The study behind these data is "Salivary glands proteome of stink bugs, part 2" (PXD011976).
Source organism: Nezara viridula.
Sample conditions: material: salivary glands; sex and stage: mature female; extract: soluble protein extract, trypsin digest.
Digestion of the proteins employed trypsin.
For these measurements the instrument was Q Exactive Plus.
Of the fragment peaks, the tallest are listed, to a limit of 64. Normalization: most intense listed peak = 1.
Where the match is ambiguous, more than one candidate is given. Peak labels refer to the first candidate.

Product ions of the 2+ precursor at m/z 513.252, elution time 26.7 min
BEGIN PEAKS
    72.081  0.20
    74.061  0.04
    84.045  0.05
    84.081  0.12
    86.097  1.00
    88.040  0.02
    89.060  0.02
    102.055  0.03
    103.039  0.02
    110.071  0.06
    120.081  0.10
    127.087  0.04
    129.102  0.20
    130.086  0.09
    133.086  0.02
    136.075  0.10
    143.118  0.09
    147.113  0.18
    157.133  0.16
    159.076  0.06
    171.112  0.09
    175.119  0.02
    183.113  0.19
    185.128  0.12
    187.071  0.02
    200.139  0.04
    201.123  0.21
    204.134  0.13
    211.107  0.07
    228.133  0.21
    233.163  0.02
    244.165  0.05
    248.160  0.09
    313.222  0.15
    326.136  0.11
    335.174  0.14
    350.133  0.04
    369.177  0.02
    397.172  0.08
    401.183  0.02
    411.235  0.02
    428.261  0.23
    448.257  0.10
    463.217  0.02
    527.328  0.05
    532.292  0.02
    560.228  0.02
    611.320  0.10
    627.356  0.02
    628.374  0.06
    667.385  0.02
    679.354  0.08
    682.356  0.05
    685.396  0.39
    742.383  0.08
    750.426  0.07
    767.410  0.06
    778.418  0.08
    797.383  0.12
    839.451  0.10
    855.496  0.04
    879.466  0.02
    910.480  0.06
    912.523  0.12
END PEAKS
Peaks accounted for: 72.08 -> immonium V | 84.05 -> immonium E-18 | 84.08 -> immonium K-17 | 86.10 -> immonium L/I | 88.04 -> immonium D | 102.06 -> a1 | 129.10 -> y1-18 | 130.09 -> y1-17 | 136.08 -> immonium Y | 147.11 -> y1 | 159.08 -> internal DA-28 | 187.07 -> internal DA | 201.12 -> a2 | 204.13 -> y2 | 211.11 -> b2-18 | 326.14 -> b3-18 | 335.17 -> y3 | 350.13 -> internal DAY | 397.17 -> b4-18 | 448.26 -> y4 | 463.22 -> internal DAYL | 560.23 -> b5-18 | 611.32 -> y5 | 682.36 -> y6 | 797.38 -> y7
Candidate: EVDAYLMGK, secure, 99%
Modified residues: none
Molecular formula: C45H72N10O15S
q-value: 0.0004
Source protein: Glutamate synthase [NADH] (NEZAVI_LOCUS211, A0A9P0E2J6)